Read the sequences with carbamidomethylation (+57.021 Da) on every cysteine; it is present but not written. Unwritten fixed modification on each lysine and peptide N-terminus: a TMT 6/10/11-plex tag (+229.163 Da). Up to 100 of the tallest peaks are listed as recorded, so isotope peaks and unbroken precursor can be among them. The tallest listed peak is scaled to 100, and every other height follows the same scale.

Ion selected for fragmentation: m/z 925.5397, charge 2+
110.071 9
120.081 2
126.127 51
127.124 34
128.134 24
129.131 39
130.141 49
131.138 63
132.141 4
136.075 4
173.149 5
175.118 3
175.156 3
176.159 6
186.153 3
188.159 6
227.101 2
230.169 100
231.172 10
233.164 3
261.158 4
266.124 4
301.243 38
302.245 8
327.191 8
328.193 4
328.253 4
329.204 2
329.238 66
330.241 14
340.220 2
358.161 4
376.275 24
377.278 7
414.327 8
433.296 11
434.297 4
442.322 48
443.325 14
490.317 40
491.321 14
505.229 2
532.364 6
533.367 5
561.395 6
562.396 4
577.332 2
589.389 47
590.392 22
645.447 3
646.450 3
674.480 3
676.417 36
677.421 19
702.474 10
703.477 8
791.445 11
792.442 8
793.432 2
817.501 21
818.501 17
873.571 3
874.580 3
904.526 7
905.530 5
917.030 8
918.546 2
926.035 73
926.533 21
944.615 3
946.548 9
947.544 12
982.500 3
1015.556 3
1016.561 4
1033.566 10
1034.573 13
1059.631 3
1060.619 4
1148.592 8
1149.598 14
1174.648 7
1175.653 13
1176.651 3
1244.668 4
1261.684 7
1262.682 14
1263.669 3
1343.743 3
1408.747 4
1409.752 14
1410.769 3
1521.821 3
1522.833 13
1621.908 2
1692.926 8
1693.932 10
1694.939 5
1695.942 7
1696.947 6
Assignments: 376.275 y1, 433.296 y2, 490.317 y3, 676.417 y5, 791.445 y6, 904.526 y7, 1033.566 y8, 1148.592 y9, 1408.747 y11, 1521.821 y12, 329.238 b1, 442.322 b2, 589.389 b3, 702.474 b4, 817.501 b5, 946.548 b6, 1059.631 b7, 1174.648 b8, 1261.684 b9, 1015.556 y8-H2O, 301.243 a1, 414.327 a2, 561.395 a3, 674.480 a4, 918.546 a6, 917.030 prec-NH3++, 233.164 int IF-CO, 261.158 int IF, 358.161 int IDE, 505.229 int FIDE, 120.081 immonium F, 230.169 tag ion, 126.127 reporter ion, 127.124 reporter ion, 128.134 reporter ion, 129.131 reporter ion, 130.141 reporter ion, 131.138 reporter ion, 132.141 reporter ion isotope, 231.172 tag ion isotope, 302.245 a1 isotope, 330.241 b1 isotope, 377.278 y1 isotope, 434.297 y2 isotope, 443.325 b2 isotope, 491.321 y3 isotope, 562.396 a3 isotope, 590.392 b3 isotope, 677.421 y5 isotope, 703.477 b4 isotope, 792.442 y6 isotope, 818.501 b5 isotope, 905.530 y7 isotope, 1016.561 y8-H2O isotope, 1034.573 y8 isotope
Matches:
  VIFIDELDSVGGK (prob. 0.99)
Modified residues: only the fixed ones
Chemical formula: C79[13C]8H142N16[15N]2O25
Precursor error: +2.5 ppm
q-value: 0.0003
Observed mass: 1849.065 Da
Termini: one end was not made by the enzyme

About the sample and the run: Species listed for the study: Homo sapiens and Mus musculus. Experimental condition: method: TMT isobaric labelling, high pH reversed-phase fractionation, nanoLC-MS/MS DDA; fraction: fraction 3. Protein cleavage by trypsin. The spectra were recorded with HCD fragmentation.